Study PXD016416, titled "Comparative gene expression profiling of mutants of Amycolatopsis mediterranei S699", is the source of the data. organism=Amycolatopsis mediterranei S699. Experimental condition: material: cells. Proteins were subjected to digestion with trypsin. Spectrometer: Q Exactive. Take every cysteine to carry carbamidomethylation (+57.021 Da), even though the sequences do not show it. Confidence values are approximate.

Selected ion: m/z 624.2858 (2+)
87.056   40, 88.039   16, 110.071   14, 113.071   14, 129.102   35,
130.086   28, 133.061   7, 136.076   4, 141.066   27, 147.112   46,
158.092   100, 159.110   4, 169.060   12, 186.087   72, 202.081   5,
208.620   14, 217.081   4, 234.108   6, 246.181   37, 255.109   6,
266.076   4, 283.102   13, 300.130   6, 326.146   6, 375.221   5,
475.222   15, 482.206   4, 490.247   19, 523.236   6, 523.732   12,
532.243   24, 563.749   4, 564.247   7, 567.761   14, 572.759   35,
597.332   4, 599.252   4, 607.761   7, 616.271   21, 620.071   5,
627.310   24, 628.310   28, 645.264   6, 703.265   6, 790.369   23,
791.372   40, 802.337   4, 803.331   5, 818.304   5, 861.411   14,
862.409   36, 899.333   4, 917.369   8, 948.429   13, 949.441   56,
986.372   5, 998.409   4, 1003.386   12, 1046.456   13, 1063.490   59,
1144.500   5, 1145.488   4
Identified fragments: 147.112 (y1 +K) | 246.181 (y2 +V) | 375.221 (y3 +E) | 490.247 (y4 +D) | 627.310 (y5 +H) | 790.369 (y6 +Y) | 861.411 (y7 +A) | 948.429 (y8 +S) | 186.087 (b2 +NA) | 300.130 (b3 +N) | 129.102 (y1-H2O) | 130.086 (y1-NH3) | 523.236 (y9-NH3^2+) | 169.060 (b2-NH3) | 283.102 (b3-NH3) | 87.056 (a1) | 158.092 (a2) | 202.081 (NS internal) | 88.039 (D immonium) | 110.071 (H immonium) | 136.076 (Y immonium)
Putative peptide: NANSAYHDEVK (0.99)
PTMs: none
Intensity explained: 49%
From protein: Small ribosomal subunit protein uS8 (rpsH, A0A9R0NRA1)
Organism: Amycolatopsis mediterranei
Precursor neutral mass: 1246.557 Da